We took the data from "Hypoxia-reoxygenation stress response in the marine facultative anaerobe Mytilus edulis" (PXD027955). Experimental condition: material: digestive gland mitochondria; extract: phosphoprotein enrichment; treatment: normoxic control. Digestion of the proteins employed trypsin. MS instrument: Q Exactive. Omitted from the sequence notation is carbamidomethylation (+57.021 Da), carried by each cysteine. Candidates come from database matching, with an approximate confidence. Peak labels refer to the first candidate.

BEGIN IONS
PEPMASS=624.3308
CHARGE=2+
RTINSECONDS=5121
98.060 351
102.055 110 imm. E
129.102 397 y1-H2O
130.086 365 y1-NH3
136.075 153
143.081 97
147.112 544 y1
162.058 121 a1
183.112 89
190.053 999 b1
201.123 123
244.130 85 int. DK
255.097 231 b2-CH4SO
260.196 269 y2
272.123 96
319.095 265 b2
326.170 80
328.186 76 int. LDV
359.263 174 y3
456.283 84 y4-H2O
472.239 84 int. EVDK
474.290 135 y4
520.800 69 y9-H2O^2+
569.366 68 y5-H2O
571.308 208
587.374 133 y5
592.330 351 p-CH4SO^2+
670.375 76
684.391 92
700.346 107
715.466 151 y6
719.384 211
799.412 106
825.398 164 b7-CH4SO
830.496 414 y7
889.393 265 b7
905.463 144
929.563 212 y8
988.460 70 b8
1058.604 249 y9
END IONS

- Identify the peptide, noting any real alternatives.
  * [+42.0106]-M[+15.9949]EVDKLDVLK: almost certain

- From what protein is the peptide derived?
  Uncharacterized protein (MEDL_9307, A0A8S3QBP9), residues 1 to 10.

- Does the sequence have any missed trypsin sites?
  1 missed, following K5.

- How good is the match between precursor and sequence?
  Since the calculated m/z is 624.3312, the error works out to -0.7 ppm.